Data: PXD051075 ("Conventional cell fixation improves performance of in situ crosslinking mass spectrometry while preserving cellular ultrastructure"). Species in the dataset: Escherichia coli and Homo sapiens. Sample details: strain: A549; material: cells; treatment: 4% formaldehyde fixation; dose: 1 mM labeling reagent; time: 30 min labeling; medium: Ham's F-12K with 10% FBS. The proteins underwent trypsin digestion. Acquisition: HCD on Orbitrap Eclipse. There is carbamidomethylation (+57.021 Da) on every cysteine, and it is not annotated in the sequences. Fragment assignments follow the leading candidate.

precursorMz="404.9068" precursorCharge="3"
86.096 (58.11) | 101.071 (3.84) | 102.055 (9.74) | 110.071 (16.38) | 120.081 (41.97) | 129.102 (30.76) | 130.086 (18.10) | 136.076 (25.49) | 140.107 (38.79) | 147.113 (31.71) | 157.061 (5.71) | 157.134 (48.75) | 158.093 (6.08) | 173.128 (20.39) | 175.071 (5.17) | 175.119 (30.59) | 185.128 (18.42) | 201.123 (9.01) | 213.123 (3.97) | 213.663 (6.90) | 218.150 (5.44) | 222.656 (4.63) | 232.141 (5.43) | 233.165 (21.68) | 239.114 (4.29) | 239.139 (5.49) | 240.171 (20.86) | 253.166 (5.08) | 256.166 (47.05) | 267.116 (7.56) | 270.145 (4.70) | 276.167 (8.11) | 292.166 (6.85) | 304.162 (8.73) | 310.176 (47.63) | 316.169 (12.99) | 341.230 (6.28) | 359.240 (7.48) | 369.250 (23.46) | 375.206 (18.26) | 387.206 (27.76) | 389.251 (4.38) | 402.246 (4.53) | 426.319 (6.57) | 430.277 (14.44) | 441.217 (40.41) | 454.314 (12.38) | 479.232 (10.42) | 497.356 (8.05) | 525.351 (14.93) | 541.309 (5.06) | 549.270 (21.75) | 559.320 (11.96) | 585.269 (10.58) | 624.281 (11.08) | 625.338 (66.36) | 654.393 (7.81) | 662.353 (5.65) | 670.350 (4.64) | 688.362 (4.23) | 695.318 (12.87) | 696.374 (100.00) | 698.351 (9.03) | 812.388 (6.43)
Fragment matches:
86.096	immonium L/I
102.055	immonium E
158.093	y1-NH3
175.119	y1
253.166	b2-NH3
341.230	b3
359.240	y2
426.319	a4
430.277	y3
454.314	b4
497.356	a5
525.351	b5
541.309	y4-H2O
559.320	y4
654.393	b6
670.350	y5-H2O
688.362	y5
Assignment: LRALAEEAK(prop)R (favoured, 75%)